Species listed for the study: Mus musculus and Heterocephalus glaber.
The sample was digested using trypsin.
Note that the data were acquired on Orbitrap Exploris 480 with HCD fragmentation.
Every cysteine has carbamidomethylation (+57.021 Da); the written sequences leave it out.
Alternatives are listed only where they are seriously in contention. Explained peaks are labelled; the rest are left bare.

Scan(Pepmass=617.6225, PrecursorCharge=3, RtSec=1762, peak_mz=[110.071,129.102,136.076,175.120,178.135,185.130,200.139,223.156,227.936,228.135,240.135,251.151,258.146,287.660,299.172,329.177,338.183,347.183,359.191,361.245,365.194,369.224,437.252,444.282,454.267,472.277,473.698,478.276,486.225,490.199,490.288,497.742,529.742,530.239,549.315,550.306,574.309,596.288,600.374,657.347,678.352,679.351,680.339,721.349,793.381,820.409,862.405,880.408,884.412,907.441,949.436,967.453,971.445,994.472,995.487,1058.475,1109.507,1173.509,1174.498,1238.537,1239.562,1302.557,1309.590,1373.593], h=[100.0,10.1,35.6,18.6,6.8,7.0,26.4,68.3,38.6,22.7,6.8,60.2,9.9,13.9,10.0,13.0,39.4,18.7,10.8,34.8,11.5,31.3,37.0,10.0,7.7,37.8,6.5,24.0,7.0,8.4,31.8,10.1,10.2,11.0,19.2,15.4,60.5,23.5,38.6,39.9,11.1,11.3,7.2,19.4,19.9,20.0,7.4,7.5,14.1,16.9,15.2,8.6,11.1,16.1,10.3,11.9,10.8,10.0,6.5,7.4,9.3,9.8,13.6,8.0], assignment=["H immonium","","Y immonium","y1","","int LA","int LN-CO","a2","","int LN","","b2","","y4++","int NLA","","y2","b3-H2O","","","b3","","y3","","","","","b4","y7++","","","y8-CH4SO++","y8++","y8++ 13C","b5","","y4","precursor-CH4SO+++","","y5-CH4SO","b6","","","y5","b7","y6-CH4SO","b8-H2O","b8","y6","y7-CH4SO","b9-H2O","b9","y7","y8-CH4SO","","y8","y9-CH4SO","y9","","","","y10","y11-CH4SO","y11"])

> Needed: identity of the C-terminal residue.
Arginine (R)

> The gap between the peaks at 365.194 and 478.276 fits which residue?
The gap comes to 113.082. The residue that fits is leucine or isoleucine (L/I), residue mass 113.084.

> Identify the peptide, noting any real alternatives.
HLNLAEN(+0.98)SSYM(+15.99)HVYR
Confidence in the match: 99%
Also possible: none found

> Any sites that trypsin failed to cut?
It has none.

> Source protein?
Protein kinase C and casein kinase substrate in neurons protein 1 (Pacsin1, Q61644, Mus musculus), residues 252 to 266 (not unique: other genes encoding it, 2).

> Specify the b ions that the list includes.
b2, b3, b4, b5, b6, b7, b8 and b9.